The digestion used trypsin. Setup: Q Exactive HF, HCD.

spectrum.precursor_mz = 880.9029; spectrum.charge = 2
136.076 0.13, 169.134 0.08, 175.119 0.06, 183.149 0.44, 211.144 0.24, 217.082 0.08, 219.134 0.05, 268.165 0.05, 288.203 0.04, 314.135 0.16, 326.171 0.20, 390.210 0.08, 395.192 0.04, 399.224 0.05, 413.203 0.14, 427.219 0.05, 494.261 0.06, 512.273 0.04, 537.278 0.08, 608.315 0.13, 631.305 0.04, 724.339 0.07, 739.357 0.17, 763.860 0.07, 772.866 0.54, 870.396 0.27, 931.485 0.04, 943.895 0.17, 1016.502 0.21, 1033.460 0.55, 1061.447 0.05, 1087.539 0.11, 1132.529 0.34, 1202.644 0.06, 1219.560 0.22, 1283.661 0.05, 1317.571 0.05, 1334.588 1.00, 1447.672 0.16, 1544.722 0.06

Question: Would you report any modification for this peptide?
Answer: Yes, it carries deamidation on N5.

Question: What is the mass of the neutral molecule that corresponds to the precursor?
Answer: (m/z − 1.00728) × 2 = 1759.791 Da.

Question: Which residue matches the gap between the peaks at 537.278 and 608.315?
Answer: A difference of 71.037 is observed; it matches alanine (A), residue mass 71.037.

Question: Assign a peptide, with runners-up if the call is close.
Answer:
#1 TDPLN(+0.98)SVYMMAFSGAR	99%

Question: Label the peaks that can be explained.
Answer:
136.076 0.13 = immonium Y, 169.134 0.08 = unassigned, 175.119 0.06 = y1, 183.149 0.44 = PL-CO internal, 211.144 0.24 = PL internal, 217.082 0.08 = b2, 219.134 0.05 = unassigned, 268.165 0.05 = unassigned, 288.203 0.04 = unassigned, 314.135 0.16 = b3, 326.171 0.20 = DPL internal, 390.210 0.08 = y4, 395.192 0.04 = unassigned, 399.224 0.05 = a4, 413.203 0.14 = PLN(+0.98)S internal, 427.219 0.05 = b4, 494.261 0.06 = unassigned, 512.273 0.04 = PLN(+0.98)SV internal, 537.278 0.08 = y5, 608.315 0.13 = y6, 631.305 0.04 = unassigned, 724.339 0.07 = y13²⁺, 739.357 0.17 = y7, 763.860 0.07 = y14-H2O²⁺, 772.866 0.54 = y14²⁺, 870.396 0.27 = y8, 931.485 0.04 = unassigned, 943.895 0.17 = unassigned, 1016.502 0.21 = unassigned, 1033.460 0.55 = y9, 1061.447 0.05 = unassigned, 1087.539 0.11 = unassigned, 1132.529 0.34 = y10, 1202.644 0.06 = unassigned, 1219.560 0.22 = y11, 1283.661 0.05 = unassigned, 1317.571 0.05 = y12-NH3, 1334.588 1.00 = y12, 1447.672 0.16 = y13, 1544.722 0.06 = y14

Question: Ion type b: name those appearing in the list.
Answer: b2, b3 and b4.

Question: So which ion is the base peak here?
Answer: m/z 1334.588 represents y12, namely the last 12 residues (NSVYMMAFSGAR), charge 1+.